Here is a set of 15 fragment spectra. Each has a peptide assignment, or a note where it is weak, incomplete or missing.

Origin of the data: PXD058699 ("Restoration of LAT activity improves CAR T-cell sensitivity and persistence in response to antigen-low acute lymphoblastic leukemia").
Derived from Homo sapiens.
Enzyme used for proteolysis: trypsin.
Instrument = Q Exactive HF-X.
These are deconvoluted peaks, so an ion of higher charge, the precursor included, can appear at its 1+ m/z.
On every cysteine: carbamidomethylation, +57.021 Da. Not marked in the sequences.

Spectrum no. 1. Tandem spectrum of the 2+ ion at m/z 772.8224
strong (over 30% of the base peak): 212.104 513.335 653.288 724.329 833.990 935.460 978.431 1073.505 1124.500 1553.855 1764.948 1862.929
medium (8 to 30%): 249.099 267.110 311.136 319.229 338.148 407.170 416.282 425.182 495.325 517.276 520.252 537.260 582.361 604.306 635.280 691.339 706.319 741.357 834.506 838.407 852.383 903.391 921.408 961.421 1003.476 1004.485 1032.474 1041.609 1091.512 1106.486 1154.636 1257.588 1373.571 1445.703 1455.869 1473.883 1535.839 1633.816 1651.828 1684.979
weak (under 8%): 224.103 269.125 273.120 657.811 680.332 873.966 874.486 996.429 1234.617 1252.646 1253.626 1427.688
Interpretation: NGPSSS[Phospho]PFSSPASSR - 0.90
Modified residues: phosphorylation on S6; Mass error: -0.1 ppm
Marked peaks:
| m/z | ion |
|---|---|
| 269.125 | b3 |
| 338.148 | b4-H2O |
| 425.182 | b5-H2O |
| 517.276 | y5 |
| 604.306 | y6 |
| 691.339 | y7 |
| 838.407 | y8 |
| 935.460 | y9 |
| 1004.485 | y10-H3PO4 |
| 1091.512 | y11-H3PO4 |
| 1373.571 | y13 |

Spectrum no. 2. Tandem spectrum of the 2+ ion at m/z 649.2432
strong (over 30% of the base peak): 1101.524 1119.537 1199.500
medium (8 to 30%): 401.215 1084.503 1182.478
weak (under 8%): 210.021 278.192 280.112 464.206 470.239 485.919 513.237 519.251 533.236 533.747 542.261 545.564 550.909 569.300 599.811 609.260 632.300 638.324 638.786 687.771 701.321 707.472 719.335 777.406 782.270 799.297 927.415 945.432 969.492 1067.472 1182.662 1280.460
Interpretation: CFRS[Phospho]VS[Phospho]PER - 0.90
Modified residues: phosphorylation on S4 and phosphorylation on S6; Mass error: -0.4 ppm; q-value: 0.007; Protein match: Zinc finger protein 638 (ZNF638, Q14966); Taxon: Homo sapiens
Marked peaks:
| m/z | ion |
|---|---|
| 280.112 | a2 |
| 401.215 | y3 |
| 464.206 | b3 |
| 470.239 | y4-H3PO4 |
| 533.236 | b4-H3PO4 |
| 569.300 | y5-H3PO4 |
| 632.300 | b5-H3PO4 |
| 799.297 | b6-H3PO4 |

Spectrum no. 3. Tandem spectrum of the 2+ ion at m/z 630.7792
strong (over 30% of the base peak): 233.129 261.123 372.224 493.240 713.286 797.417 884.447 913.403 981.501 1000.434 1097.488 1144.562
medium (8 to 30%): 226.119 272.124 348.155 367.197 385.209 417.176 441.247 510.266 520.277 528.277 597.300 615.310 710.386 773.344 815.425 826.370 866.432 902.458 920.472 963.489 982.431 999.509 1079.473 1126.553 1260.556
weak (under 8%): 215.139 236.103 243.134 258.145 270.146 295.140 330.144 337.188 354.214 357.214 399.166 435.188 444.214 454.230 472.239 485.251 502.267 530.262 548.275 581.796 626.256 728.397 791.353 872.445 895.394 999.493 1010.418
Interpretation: YPSSISSS[Phospho]PQK - 0.90; or YPSSISS[Phospho]SPQK - 0.10
Modified residues: phosphorylation on S8; Mass error: +0.3 ppm; Protein match: Ubiquitin-associated protein 2-like (UBAP2L, Q14157); Taxon: Homo sapiens
Marked peaks (best match):
| m/z | ion |
|---|---|
| 226.119 | int(PQ) |
| 233.129 | a2 |
| 258.145 | y2-NH3 |
| 261.123 | b2 |
| 272.124 | int(PSS) |
| 330.144 | b3-H2O |
| 348.155 | b3 |
| 354.214 | y3-H2O |
| 372.224 | y3 |
| 385.209 | int(PSSI) |
| 417.176 | b4-H2O |
| 435.188 | b4 |
| 441.247 | y4-H3PO4 |
| 472.239 | int(PSSIS) |
| 520.277 | a5 |
| 528.277 | y5-H3PO4 |
| 530.262 | b5-H2O |
| 548.275 | b5 |
| 581.796 | p-H3PO4++ |
| 615.310 | y6-H3PO4 |
| 626.256 | y5 |
| 713.286 | y6 |
| 728.397 | y7-H3PO4 |
| 791.353 | b8-H3PO4 |
| 815.425 | y8-H3PO4 |
| 826.370 | y7 |
| 895.394 | y8-H2O |
| 902.458 | y9-H3PO4 |
| 913.403 | y8 |
| 982.431 | y9-H2O |
| 999.509 | y10-H3PO4 |
| 1000.434 | y9 |
| 1079.473 | y10-H2O |
| 1097.488 | y10 |
| 1260.556 | p |

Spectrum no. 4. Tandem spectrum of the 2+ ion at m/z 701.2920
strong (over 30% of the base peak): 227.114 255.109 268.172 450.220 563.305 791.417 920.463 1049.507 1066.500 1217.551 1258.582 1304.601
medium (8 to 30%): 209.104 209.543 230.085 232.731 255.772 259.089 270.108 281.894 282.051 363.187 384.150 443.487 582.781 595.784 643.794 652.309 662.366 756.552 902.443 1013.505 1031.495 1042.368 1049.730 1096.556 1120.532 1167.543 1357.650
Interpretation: NS[Phospho]AEEEVLSSEK - 0.99
Modified residues: phosphorylation on S2; Mass error: -1.0 ppm; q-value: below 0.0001; Protein match: PHD finger protein 14 (PHF14, O94880); Taxon: Homo sapiens
Marked peaks:
| m/z | ion |
|---|---|
| 255.109 | b3-H3PO4 |
| 282.051 | b2 |
| 363.187 | y3 |
| 384.150 | b4-H3PO4 |
| 450.220 | y4 |
| 563.305 | y5 |
| 652.309 | p-H3PO4++ |
| 662.366 | y6 |
| 791.417 | y7 |
| 902.443 | y8-H2O |
| 920.463 | y8 |
| 1031.495 | y9-H2O |
| 1049.507 | y9 |
| 1120.532 | y10 |

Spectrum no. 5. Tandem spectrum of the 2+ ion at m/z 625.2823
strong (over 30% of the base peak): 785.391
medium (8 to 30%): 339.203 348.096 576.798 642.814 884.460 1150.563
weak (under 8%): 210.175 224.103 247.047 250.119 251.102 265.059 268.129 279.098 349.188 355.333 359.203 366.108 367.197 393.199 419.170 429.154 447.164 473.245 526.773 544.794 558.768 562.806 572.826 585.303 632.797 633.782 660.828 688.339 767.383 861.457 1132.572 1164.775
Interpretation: S[Phospho]PTVPSQNPSR - 0.99
Modified residues: phosphorylation on S1; Mass error: +0.1 ppm; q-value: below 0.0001; Protein match: Histone-lysine N-methyltransferase 2A (KMT2A, Q03164); Taxon: Homo sapiens
Marked peaks:
| m/z | ion |
|---|---|
| 247.047 | b2-H2O |
| 265.059 | b2 |
| 268.129 | b3-H3PO4 |
| 348.096 | b3-H2O |
| 359.203 | y3 |
| 366.108 | b3 |
| 367.197 | b4-H3PO4 |
| 393.199 | y7++ |
| 447.164 | b4-H2O |
| 473.245 | y4 |
| 688.339 | y6 |
| 767.383 | y7-H2O |
| 785.391 | y7 |
| 884.460 | y8 |

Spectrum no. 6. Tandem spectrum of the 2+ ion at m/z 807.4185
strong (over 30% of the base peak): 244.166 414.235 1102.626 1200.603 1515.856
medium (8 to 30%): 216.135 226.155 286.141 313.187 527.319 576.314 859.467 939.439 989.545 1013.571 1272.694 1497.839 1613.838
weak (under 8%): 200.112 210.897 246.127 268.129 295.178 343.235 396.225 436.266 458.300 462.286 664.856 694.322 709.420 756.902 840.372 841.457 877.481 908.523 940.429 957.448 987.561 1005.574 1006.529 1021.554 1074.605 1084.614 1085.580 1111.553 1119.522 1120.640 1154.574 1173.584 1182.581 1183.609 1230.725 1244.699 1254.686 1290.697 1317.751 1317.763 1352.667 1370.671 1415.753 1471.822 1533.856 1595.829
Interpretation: TPSKPPAQLS[Phospho]PSVPK - 0.99
Modified residues: phosphorylation on S10; Mass error: -0.1 ppm; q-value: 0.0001; Protein match: DNA repair protein XRCC1 (XRCC1, P18887); Taxon: Homo sapiens
Marked peaks:
| m/z | ion |
|---|---|
| 216.135 | int(SK) |
| 226.155 | y2-H2O |
| 244.166 | y2 |
| 268.129 | b3-H2O |
| 286.141 | b3 |
| 295.178 | int(PSK-H2O) |
| 313.187 | int(PSK) |
| 343.235 | y3 |
| 396.225 | b4-H2O |
| 414.235 | b4 |
| 527.319 | y5 |
| 664.856 | y12++ |
| 694.322 | y6 |
| 709.420 | y7-H3PO4 |
| 756.902 | y14++ |
| 908.523 | y9-H3PO4 |
| 989.545 | b10-H3PO4 |
| 1005.574 | y10-H3PO4 |
| 1102.626 | y11-H3PO4 |
| 1182.581 | y11-H2O |
| 1200.603 | y11 |
| 1230.725 | y12-H3PO4 |
| 1272.694 | b13-H3PO4 |
| 1317.751 | y13-H3PO4 |
| 1352.667 | b13-H2O |
| 1370.671 | b13 |
| 1415.753 | y13 |
| 1613.838 | p |

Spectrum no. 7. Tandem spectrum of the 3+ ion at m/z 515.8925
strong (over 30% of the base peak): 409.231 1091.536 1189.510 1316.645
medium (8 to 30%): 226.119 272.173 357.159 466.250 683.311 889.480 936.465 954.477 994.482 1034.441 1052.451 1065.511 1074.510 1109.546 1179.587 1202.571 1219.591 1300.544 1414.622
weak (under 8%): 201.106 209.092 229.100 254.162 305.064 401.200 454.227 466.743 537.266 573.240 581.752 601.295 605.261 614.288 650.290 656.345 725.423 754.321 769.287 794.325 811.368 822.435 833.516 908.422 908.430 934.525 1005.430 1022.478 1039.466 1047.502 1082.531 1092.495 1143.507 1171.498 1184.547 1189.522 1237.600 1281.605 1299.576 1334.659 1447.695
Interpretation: MPQPSSGRES[Phospho]PRH - 0.90; or MPQPSS[Phospho]GRESPRH - 0.05
Modified residues: phosphorylation on S10; Mass error: +0.1 ppm; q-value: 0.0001; Protein match: NADH dehydrogenase [ubiquinone] flavoprotein 3, mitochondrial (NDUFV3, P56181); Taxon: Homo sapiens
Marked peaks (best match):
| m/z | ion |
|---|---|
| 201.106 | a2 |
| 226.119 | int(PQ) |
| 229.100 | b2 |
| 254.162 | int(PR) |
| 357.159 | b3 |
| 409.231 | y3 |
| 454.227 | y8-H3PO4++ |
| 614.288 | int(PSSGRE) |
| 994.482 | y9-H3PO4 |
| 1005.430 | y8 |
| 1039.466 | b10-H3PO4 |
| 1091.536 | y10-H3PO4 |
| 1171.498 | y10-H2O |
| 1189.510 | y10 |
| 1219.591 | y11-H3PO4 |
| 1300.544 | y11-NH3 |
| 1316.645 | y12-H3PO4 |
| 1414.622 | y12 |

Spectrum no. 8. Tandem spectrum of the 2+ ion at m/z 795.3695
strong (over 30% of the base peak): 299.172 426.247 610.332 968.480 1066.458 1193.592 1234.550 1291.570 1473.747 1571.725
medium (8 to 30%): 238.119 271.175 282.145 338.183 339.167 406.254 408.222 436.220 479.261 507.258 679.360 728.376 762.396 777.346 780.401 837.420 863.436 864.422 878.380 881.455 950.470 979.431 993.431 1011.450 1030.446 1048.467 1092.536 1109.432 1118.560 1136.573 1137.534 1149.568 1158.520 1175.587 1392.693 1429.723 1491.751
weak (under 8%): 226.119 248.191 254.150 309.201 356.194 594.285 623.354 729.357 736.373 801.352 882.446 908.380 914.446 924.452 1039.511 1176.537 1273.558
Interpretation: QGLGPASTTS[Phospho]PSPGPR - 0.95
Modified residues: phosphorylation on S10; Mass error: -0.1 ppm; Protein match: Rho GTPase-activating protein 4 (ARHGAP4, P98171); Taxon: Homo sapiens
Marked peaks:
| m/z | ion |
|---|---|
| 226.119 | int(GPA) |
| 271.175 | a3 |
| 282.145 | b3-NH3 |
| 299.172 | b3 |
| 338.183 | b4-H2O |
| 339.167 | b4-NH3 |
| 356.194 | b4 |
| 426.247 | y4 |
| 436.220 | b5-NH3 |
| 507.258 | b6-NH3 |
| 594.285 | b7-NH3 |
| 610.332 | y6 |
| 679.360 | y7-H3PO4 |
| 780.401 | y8-H3PO4 |
| 878.380 | y8 |
| 881.455 | y9-H3PO4 |
| 968.480 | y10-H3PO4 |
| 979.431 | y9 |
| 1039.511 | y11-H3PO4 |
| 1066.458 | y10 |
| 1136.573 | y12-H3PO4 |
| 1193.592 | y13-H3PO4 |
| 1234.550 | y12 |
| 1273.558 | y13-H2O |
| 1291.570 | y13 |

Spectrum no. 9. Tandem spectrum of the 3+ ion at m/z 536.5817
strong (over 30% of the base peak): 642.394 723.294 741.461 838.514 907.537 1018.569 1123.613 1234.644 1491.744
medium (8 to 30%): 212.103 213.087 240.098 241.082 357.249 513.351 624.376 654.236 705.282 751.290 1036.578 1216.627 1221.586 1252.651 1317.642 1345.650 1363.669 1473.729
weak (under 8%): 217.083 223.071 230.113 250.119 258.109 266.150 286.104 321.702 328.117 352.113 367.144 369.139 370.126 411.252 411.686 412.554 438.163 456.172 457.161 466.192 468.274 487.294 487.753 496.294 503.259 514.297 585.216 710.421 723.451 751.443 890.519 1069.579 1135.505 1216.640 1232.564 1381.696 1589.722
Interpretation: QEESES[Phospho]PVERPLK - 0.99
Modified residues: phosphorylation on S6; Mass error: -0.4 ppm; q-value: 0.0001; Protein match: SRSF protein kinase 1 (SRPK1, Q96SB4); Taxon: Homo sapiens
Marked peaks:
| m/z | ion |
|---|---|
| 217.083 | int(ES) |
| 230.113 | a2 |
| 240.098 | b2-H2O |
| 241.082 | b2-NH3 |
| 258.109 | b2 |
| 321.702 | y5++ |
| 357.249 | y3 |
| 369.139 | b3-H2O |
| 370.126 | b3-NH3 |
| 411.252 | y7-NH3++ |
| 456.172 | b4-H2O |
| 457.161 | b4-NH3 |
| 503.259 | y8++ |
| 513.351 | y4 |
| 585.216 | b5-H2O |
| 642.394 | y5 |
| 723.451 | y6-H2O |
| 741.461 | y6 |
| 838.514 | y7 |
| 907.537 | y8-H3PO4 |
| 1036.578 | y9-H3PO4 |
| 1123.613 | y10-H3PO4 |
| 1221.586 | y10 |
| 1252.651 | y11-H3PO4 |
| 1381.696 | y12-H3PO4 |

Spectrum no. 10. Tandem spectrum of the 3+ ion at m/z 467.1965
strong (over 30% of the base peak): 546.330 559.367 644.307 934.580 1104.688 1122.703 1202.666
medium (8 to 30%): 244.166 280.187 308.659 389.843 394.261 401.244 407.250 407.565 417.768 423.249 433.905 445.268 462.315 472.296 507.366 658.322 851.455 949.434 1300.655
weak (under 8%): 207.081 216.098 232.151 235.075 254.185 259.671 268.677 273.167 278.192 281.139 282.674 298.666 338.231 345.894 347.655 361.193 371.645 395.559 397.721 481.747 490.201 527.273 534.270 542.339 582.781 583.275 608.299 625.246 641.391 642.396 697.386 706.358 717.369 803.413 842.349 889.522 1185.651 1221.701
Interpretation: M[Oxidation]SSEGPPRMS[Phospho]PK - 0.90
Modified residues: oxidation on M1 and phosphorylation on S10; Mass error: +0.3 ppm; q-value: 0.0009; Protein match: Ataxin-2 (ATXN2, Q99700); Taxon: Homo sapiens
Marked peaks:
| m/z | ion |
|---|---|
| 207.081 | a2 |
| 235.075 | b2 |
| 244.166 | y2 |
| 397.721 | y7-H3PO4++ |
| 534.270 | y10-H3PO4++ |
| 697.386 | y6-H3PO4 |
| 851.455 | y8-H3PO4 |
| 949.434 | y8 |

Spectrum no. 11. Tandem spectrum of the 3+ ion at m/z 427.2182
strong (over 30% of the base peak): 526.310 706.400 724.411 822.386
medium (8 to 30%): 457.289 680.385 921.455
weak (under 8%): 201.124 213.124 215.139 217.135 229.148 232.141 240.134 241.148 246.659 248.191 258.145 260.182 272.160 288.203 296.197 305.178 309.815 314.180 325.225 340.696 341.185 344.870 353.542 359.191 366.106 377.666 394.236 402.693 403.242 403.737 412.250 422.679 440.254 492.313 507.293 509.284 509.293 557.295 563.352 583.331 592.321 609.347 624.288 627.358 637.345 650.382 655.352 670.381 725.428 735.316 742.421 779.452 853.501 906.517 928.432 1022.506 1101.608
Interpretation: SGLTVPTS[Phospho]PKGR - 0.99
Modified residues: phosphorylation on S8; Mass error: -0.4 ppm; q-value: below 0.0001; Protein match: Programmed cell death protein 4 (PDCD4, Q53EL6); Taxon: Homo sapiens
Marked peaks:
| m/z | ion |
|---|---|
| 201.124 | int(TV) |
| 215.139 | int(LT) |
| 229.148 | y4++ |
| 232.141 | y2 |
| 240.134 | b3-H2O |
| 258.145 | b3 |
| 272.160 | int(GLT) |
| 314.180 | y6-H3PO4++ |
| 341.185 | b4-H2O |
| 359.191 | b4 |
| 366.106 | int(PTS[Phospho]) |
| 402.693 | y7-H2O++ |
| 440.254 | b5-H2O |
| 457.289 | y4 |
| 526.310 | y5-H3PO4 |
| 624.288 | y5 |
| 627.358 | y6-H3PO4 |
| 724.411 | y7-H3PO4 |
| 822.386 | y7 |
| 921.455 | y8 |
| 1022.506 | y9 |

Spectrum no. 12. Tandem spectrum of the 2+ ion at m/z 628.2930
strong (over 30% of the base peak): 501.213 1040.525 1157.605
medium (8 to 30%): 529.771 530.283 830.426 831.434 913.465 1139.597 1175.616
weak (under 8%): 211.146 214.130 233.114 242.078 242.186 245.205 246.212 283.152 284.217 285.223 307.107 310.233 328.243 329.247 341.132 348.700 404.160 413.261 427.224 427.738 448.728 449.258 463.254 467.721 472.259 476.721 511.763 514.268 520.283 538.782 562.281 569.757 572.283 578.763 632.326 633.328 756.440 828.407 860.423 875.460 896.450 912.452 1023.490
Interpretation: RGS[Phospho]VRGTSAADV - 0.95
Modified residues: phosphorylation on S3; Mass error: -0.3 ppm; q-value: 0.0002; Protein match: Phosphatidylinositol transfer protein beta isoform (PITPNB, P48739); Taxon: Homo sapiens
Marked peaks:
| m/z | ion |
|---|---|
| 214.130 | b2 |
| 233.114 | y2 |
| 283.152 | b3-H3PO4 |
| 348.700 | b7-H3PO4++ |
| 427.738 | b9-H3PO4++ |
| 463.254 | b10-H3PO4++ |
| 467.721 | b9-H2O++ |
| 476.721 | b9++ |
| 569.757 | b11++ |
| 875.460 | y9 |
| 1040.525 | b11-H3PO4 |

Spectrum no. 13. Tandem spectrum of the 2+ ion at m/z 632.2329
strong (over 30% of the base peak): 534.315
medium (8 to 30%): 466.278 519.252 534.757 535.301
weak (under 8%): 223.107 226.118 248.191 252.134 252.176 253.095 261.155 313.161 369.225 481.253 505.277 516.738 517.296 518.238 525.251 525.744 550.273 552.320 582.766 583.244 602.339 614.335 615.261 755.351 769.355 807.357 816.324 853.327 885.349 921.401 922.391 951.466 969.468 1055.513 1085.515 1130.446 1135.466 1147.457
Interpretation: S[Phospho]SRPAS[Phospho]PCNK - 0.55; or SS[Phospho]RPAS[Phospho]PCNK - 0.30
Protein match: Nuclear factor of activated T-cells, cytoplasmic 1 (NFATC1, O95644); Taxon: Homo sapiens
Marked peaks (best match):
| m/z | ion |
|---|---|
| 261.155 | y2 |
| 313.161 | b3-H3PO4 |
| 481.253 | b5-H3PO4 |
| 518.238 | y4 |
| 583.244 | p-H3PO4++ |
| 755.351 | y7-H3PO4 |
| 853.327 | y7 |

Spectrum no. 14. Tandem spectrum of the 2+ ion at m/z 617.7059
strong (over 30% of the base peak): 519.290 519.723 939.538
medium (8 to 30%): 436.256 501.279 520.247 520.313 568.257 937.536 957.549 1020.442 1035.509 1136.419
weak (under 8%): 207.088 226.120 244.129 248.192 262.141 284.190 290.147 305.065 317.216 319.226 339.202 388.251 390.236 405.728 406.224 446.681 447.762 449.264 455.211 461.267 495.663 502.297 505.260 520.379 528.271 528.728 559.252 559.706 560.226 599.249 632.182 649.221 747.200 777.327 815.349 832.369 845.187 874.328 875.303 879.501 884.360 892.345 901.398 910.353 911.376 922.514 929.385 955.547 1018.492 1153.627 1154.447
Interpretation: HS[Phospho]S[Phospho]EEDKDK - 0.90
Modified residues: phosphorylation on S2 and phosphorylation on S3; Mass error: +1.7 ppm; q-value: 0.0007; Protein match: Serine/threonine-protein kinase PRP4 homolog (PRP4K, Q13523); Taxon: Homo sapiens
Marked peaks:
| m/z | ion |
|---|---|
| 207.088 | b2-H3PO4 |
| 244.129 | y2-H2O |
| 262.141 | y2 |
| 305.065 | b2 |
| 390.236 | y3 |
| 495.663 | b8-H3PO4++ |
| 505.260 | y4 |
| 747.200 | b6-H3PO4 |
| 832.369 | y7-H3PO4 |
| 845.187 | b6 |
| 875.303 | b7-H3PO4 |

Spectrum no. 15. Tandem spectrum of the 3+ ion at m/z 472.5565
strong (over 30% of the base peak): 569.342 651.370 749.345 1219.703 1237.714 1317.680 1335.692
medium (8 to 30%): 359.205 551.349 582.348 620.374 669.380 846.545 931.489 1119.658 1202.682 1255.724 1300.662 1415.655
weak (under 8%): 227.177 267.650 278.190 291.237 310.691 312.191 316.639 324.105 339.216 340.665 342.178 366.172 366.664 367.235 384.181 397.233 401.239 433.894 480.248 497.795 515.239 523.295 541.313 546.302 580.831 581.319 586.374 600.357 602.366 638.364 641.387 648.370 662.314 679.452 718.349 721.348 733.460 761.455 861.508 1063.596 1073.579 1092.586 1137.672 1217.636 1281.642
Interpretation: RS[Phospho]LSRS[Phospho]PLPSR - 0.98
Modified residues: phosphorylation on S2 and phosphorylation on S6; Mass error: -0.5 ppm; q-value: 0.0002; Protein match: Cyclin-dependent kinase 12 (CDK12, Q9NYV4); Taxon: Homo sapiens
Marked peaks:
| m/z | ion |
|---|---|
| 324.105 | b2 |
| 339.216 | b3-H3PO4 |
| 340.665 | b5++ |
| 342.178 | y3-NH3 |
| 359.205 | y3 |
| 480.248 | b8-H3PO4++ |
| 497.795 | y9-H3PO4++ |
| 569.342 | y5 |
| 582.348 | b5-H3PO4 |
| 638.364 | y6-H3PO4 |
| 662.314 | b5-H2O |
| 749.345 | b6-H3PO4 |
| 1415.655 | p |